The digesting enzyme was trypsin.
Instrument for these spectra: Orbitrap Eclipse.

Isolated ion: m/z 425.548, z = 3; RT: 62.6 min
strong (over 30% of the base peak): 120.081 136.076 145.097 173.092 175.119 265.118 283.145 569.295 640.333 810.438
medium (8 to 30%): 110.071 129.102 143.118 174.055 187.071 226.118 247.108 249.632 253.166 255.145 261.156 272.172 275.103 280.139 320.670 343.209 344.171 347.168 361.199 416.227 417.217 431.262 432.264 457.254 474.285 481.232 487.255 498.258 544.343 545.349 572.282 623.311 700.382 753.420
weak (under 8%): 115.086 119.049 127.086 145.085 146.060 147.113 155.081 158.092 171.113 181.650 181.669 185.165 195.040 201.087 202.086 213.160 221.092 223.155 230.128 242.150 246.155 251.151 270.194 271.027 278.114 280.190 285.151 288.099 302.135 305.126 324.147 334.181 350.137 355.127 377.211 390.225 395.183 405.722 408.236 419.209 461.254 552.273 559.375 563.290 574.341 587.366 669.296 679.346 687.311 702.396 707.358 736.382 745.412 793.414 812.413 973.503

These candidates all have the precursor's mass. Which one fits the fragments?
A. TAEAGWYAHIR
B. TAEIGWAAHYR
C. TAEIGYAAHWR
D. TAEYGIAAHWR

Option D, TAEYGIAAHWR.

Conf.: high, 99%
Annotation: 110.07 is H immonium | 136.08 is Y immonium | 143.12 is internal GI-CO | 145.10 is a2 | 155.08 is b2-H2O | 158.09 is y1-NH3 | 171.11 is internal GI | 173.09 is b2 | 175.12 is y1 | 201.09 is internal AE | 221.09 is internal YG | 242.15 is internal GIA | 249.63 is y3++ | 280.14 is internal AAH | 285.15 is y4++ | 302.14 is b3 | 320.67 is y5++ | 324.15 is internal HW | 344.17 is y2-NH3 | 350.14 is internal EYG | 361.20 is y2 | 377.21 is y6++ | 395.18 is internal AHW | 405.72 is y7++ | 481.23 is y3-NH3 | 487.26 is y8++ | 498.26 is y3 | 552.27 is y4-NH3 | 569.30 is y4 | 623.31 is y5-NH3 | 640.33 is y5 | 753.42 is y6 | 793.41 is y7-NH3 | 810.44 is y7 | 973.50 is y8